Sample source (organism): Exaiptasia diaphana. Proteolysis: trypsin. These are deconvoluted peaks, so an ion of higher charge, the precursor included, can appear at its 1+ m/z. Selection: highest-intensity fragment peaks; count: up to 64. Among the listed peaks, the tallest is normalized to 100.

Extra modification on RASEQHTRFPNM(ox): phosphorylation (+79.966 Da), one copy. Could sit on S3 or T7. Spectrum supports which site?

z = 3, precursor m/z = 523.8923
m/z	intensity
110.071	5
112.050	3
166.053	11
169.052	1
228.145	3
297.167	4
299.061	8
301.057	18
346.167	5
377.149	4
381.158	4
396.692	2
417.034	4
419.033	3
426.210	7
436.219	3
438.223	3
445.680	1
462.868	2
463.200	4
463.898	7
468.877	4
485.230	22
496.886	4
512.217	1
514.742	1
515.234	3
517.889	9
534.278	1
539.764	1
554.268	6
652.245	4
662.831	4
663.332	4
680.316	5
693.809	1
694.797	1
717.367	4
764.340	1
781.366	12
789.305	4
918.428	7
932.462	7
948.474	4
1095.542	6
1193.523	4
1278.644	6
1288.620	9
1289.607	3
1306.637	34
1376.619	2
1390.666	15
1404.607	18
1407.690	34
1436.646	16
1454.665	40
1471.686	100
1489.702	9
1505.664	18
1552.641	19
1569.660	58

b5 at 652.245, y6 at 781.366 and y7 at 918.428 can be explained by S3 but not by T7. The modified site is S3, giving RAS(ph)EQHTRFPNM(ox).

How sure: confident
Fragment assignments:
y1	166.05
y3	377.15
y5	680.32
y6	781.37
y7	918.43
b2	228.15
b5	652.25
b6	789.31
b7(2+)	445.68
b9	1193.52
b11	1404.61
y6-64	717.37
y6-17	764.34
b3-98	297.17
b4-98	426.21
b5-98	554.27
b6-98(2+)	346.17
b7-98(2+)	396.69
b8-98	948.47
b9-98	1095.54
b11-98	1306.64
b11-18(2+)	693.81
a11	1376.62
p-18(3+)	517.89
p	1569.66
imm H	110.07